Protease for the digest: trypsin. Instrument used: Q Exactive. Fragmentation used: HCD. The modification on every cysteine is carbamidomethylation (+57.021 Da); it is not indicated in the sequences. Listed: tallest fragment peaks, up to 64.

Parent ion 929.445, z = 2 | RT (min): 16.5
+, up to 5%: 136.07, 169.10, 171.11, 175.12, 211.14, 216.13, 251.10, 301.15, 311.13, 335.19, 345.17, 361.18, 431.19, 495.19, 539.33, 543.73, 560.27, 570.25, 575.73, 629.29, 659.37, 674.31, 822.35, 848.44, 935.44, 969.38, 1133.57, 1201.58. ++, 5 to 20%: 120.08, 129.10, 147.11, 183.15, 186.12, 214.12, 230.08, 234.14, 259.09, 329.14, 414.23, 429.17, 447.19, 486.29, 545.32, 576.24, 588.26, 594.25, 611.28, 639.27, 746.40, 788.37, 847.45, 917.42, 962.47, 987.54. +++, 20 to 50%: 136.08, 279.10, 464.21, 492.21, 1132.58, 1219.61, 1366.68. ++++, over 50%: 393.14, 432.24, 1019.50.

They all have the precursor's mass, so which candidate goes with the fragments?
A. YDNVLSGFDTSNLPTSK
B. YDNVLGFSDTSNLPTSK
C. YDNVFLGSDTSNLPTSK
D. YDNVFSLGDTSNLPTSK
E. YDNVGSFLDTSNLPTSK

Candidate D: YDNVFSLGDTSNLPTSK. How many b and y ions match? 13 for A, 13 for B, 15 for C, 17 for D and 13 for E.

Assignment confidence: 0.99
Peak assignments: 147.11 (y1); 234.14 (y2); 335.19 (y3); 432.24 (y4); 545.32 (y5); 659.37 (y6); 746.40 (y7); 847.45 (y8); 962.47 (y9); 1019.50 (y10); 1132.58 (y11); 1219.61 (y12); 1366.68 (y13); 279.10 (b2); 393.14 (b3); 492.21 (b4); 639.27 (b5); 129.10 (y1-H2O); 216.13 (y2-H2O); 414.23 (y4-H2O); 251.10 (a2); 464.21 (a4); 611.28 (a5); 171.11 (int. LG); 183.15 (int. LP-CO); 186.12 (int. NV-CO); 211.14 (int. LP); 214.12 (int. NV); 230.08 (int. DN); 329.14 (int. DNV); 361.18 (int. NVF); 120.08 (immonium F); 136.08 (immonium Y)